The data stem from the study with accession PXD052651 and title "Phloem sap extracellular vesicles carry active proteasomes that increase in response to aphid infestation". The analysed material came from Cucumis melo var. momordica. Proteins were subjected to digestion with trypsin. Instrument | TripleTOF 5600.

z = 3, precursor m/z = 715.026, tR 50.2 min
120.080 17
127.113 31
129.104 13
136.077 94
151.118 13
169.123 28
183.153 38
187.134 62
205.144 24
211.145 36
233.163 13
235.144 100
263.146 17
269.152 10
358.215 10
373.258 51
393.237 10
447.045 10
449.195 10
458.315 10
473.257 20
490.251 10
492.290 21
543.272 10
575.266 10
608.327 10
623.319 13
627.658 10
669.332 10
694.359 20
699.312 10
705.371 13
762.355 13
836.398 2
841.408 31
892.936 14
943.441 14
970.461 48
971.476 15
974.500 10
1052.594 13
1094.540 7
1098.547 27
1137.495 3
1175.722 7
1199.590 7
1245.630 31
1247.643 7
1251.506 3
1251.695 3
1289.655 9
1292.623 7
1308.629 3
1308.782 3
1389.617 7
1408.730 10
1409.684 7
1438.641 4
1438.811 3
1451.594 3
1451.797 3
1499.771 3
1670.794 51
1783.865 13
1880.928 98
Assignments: 492.290 -> y4, 694.359 -> y6, 841.408 -> y7, 970.461 -> y8, 1098.547 -> y9, 1245.630 -> y10, 623.319 -> y10²⁺, 762.355 -> y12²⁺, 1670.794 -> y13, 1783.865 -> y14, 1880.928 -> y15, 235.144 -> a2, 211.145 -> internal PL, 120.080 -> immonium F, 136.077 -> immonium Y
Match: YVPLFDYFKEFSDVAFR (prob. 99%)
Modified residues: none; Elemental formula: C106H143N21O27; Monoisotopic mass: 2142.0462 Da; Matched intensity: 50%; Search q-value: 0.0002; Neutral mass: 2142.056 Da